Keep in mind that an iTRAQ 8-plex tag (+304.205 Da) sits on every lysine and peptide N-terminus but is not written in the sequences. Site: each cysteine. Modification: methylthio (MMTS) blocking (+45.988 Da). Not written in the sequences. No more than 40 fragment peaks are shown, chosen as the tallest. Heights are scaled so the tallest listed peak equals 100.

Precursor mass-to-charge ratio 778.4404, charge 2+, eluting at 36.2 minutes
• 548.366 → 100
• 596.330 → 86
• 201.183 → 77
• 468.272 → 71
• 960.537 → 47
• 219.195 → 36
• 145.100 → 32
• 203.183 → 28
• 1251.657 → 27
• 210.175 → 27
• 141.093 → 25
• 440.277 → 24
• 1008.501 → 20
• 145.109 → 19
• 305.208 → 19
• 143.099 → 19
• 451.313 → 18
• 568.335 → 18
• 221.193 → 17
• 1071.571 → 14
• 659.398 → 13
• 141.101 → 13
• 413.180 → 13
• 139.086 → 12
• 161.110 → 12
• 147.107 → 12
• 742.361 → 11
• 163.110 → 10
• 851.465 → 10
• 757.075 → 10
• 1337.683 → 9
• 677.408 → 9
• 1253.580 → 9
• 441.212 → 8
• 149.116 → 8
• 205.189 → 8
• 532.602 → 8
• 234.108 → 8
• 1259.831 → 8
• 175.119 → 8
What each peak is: intact tag (305.208); int PWE (413.180); a(1) (440.277); y(1) (451.313); b(1) (468.272); y(2) (548.366); a(2) (568.335); b(2) (596.330); y(3)-H2O (659.398); y(3) (677.408); y(5) (960.537); b(5) (1008.501); y(6)-NH3 (1071.571)
Shortlist:
#1 YQPWEPK (0.99)
Theoretical neutral mass: 1554.8656 Da
Error: +0.4 ppm
Intensity explained: 49%
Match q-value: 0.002
Residues whose order the peaks leave open: P3-W4

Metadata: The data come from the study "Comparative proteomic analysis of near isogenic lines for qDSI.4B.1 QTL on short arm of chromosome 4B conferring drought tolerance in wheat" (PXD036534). Taxonomy: Triticum aestivum. Experimental condition: strain: near-isogenic line pair qDSI.4B.1-8; material: flag leaf; time: 7 days after anthesis; fraction: 8. The digesting enzyme was trypsin. The mass spectrometer was Q Exactive HF.